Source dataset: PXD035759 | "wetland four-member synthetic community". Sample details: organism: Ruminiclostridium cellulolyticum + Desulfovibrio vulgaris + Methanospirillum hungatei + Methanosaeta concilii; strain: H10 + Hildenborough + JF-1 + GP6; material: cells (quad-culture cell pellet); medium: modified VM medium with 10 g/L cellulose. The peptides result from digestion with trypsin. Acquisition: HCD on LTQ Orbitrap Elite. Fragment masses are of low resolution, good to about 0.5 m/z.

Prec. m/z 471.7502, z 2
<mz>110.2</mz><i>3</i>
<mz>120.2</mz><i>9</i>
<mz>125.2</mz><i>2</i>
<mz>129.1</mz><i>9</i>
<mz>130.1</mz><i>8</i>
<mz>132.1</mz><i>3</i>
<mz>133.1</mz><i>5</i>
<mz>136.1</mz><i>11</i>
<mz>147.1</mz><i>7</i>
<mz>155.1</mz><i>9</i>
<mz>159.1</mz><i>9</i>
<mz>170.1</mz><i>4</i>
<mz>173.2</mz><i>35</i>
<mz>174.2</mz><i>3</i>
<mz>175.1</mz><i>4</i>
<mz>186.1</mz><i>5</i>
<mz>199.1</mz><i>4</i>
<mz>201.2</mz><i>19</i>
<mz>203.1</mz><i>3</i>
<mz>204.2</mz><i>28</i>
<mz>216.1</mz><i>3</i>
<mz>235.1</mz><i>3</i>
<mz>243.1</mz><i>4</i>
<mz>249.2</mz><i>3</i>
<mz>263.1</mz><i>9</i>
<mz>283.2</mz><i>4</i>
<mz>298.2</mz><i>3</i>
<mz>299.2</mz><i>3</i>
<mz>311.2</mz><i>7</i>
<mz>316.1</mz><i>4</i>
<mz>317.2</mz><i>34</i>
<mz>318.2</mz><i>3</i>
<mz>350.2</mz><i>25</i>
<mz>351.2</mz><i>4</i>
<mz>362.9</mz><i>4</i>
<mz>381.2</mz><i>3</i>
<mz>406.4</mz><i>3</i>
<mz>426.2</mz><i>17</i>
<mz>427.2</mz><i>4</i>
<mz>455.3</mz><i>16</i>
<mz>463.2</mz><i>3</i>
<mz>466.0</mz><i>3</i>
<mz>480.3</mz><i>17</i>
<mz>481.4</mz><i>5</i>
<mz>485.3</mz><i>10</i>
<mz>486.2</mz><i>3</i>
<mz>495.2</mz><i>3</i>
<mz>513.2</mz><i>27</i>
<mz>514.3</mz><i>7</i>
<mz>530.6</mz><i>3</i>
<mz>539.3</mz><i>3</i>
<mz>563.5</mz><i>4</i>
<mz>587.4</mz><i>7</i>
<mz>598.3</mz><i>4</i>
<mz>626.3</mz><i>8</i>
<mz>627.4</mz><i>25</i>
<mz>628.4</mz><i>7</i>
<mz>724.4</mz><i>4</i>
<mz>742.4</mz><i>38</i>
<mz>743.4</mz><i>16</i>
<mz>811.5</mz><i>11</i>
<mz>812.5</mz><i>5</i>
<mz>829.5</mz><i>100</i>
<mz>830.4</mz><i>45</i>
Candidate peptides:
1. ISDFYIGK, 99%
PTMs: none; Precursor mass error: +0.0 ppm; Share of listed intensity explained: 64%; Bonds covered: 7 of 7; Source protein: Sulfatase-modifying factor enzyme-like domain-containing protein (Ccel_1865, B8I370); Residues: 61-68; Residues the ladder does not order: none
Annotated peaks: y1 +K 147.1, y2 +G 204.2, y3 +I 317.2, y4 +Y 480.3, y5 +F 627.4, y6 +D 742.4, y7 +S 829.5, b2 +IS 201.2, b3 +D 316.1, b5 +FY 626.3, y1-H2O 129.1, y2-H2O 186.1, y6-H2O 724.4, y7-H2O 811.5, b3-H2O 298.2, a2 173.2, a5 598.3, imm. F 120.2, imm. Y 136.1, y4 iso1 481.4, y5 iso1 628.4, y6 iso1 743.4, y7 iso1 830.4